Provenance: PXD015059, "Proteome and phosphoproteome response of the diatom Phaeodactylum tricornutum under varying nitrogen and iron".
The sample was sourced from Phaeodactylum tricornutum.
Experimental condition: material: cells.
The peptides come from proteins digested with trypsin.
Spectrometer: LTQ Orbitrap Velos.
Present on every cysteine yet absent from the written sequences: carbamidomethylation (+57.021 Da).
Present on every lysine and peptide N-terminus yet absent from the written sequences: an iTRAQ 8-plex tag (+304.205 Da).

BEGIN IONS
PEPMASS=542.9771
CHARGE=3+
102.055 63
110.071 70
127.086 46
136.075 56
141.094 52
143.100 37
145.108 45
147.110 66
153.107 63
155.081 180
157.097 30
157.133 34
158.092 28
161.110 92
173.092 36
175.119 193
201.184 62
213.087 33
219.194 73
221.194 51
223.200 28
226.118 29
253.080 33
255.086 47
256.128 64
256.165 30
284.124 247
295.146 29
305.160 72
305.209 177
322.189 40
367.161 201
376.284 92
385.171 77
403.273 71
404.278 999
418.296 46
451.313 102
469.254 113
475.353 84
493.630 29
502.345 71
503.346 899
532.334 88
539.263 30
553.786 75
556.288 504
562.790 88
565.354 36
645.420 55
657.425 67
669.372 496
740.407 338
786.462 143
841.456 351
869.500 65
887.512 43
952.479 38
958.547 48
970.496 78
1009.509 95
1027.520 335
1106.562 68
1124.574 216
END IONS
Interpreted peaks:
* 175.119 = y1
* 322.189 = y2
* 469.254 = y3
* 556.288 = y4
* 669.372 = y5
* 740.407 = y6
* 841.456 = y7
* 970.496 = y8
* 1027.520 = y9
* 1124.574 = y10
* 562.790 = y10 2+
* 404.278 = b1
* 503.346 = b2
* 657.425 = b4
* 786.462 = b5
* 887.512 = b6
* 958.547 = b7
* 158.092 = y1-NH3
* 305.160 = y2-NH3
* 539.263 = y4-NH3
* 952.479 = y8-H2O
* 1009.509 = y9-H2O
* 1106.562 = y10-H2O
* 553.786 = y10-H2O 2+
* 869.500 = b6-H2O
* 376.284 = a1
* 475.353 = a2
* 127.086 = internal PG-CO
* 155.081 = internal PG
* 173.092 = internal TA
* 284.124 = internal PGE
* 295.146 = internal FF
* 385.171 = internal PGET
* 102.055 = imm. E
Best candidate: VVPGETALSFFR, 0.99
Molecular formula: C69[13C]7H119N18[15N]O20
Calculated mass: 1625.9084 Da
Backbone bonds with an ion: 11 of 11
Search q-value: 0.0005
Observed mass: 1625.909 Da